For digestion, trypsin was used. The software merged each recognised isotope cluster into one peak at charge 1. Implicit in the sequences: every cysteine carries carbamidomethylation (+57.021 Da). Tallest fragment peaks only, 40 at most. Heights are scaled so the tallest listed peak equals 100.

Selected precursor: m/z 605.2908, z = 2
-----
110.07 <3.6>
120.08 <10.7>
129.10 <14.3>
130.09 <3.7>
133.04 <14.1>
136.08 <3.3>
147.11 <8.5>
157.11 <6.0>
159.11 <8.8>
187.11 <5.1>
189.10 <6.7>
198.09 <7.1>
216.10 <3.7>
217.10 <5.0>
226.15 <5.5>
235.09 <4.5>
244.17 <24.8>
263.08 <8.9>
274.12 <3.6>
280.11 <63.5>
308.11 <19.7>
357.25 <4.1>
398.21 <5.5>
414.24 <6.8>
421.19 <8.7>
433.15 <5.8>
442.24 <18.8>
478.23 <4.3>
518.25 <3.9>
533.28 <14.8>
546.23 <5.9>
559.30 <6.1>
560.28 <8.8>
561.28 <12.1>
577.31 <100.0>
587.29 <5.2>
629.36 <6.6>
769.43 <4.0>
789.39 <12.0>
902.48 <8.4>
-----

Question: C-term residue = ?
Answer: K = lysine.

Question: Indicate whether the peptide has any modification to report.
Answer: None.

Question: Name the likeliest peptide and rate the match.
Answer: CFLCGSQLPK 99%

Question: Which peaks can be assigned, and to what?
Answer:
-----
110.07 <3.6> unassigned
120.08 <10.7> Imm-F
129.10 <14.3> y1-H2O
130.09 <3.7> y1-NH3
133.04 <14.1> a1
136.08 <3.3> unassigned
147.11 <8.5> y1
157.11 <6.0> unassigned
159.11 <8.8> unassigned
187.11 <5.1> unassigned
189.10 <6.7> unassigned
198.09 <7.1> unassigned
216.10 <3.7> unassigned
217.10 <5.0> unassigned
226.15 <5.5> y2-H2O
235.09 <4.5> unassigned
244.17 <24.8> y2
263.08 <8.9> unassigned
274.12 <3.6> unassigned
280.11 <63.5> a2
308.11 <19.7> b2
357.25 <4.1> y3
398.21 <5.5> unassigned
414.24 <6.8> unassigned
421.19 <8.7> b3
433.15 <5.8> internal-CGSQ
442.24 <18.8> unassigned
478.23 <4.3> unassigned
518.25 <3.9> unassigned
533.28 <14.8> unassigned
546.23 <5.9> unassigned
559.30 <6.1> unassigned
560.28 <8.8> unassigned
561.28 <12.1> unassigned
577.31 <100.0> unassigned
587.29 <5.2> unassigned
629.36 <6.6> y6
769.43 <4.0> unassigned
789.39 <12.0> y7
902.48 <8.4> y8
-----

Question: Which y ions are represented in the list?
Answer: y1, y2, y3, y6, y7 and y8.

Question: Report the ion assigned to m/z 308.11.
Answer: The signal at m/z 308.11 corresponds to b2, namely the first 2 residues (CF), charge 1+.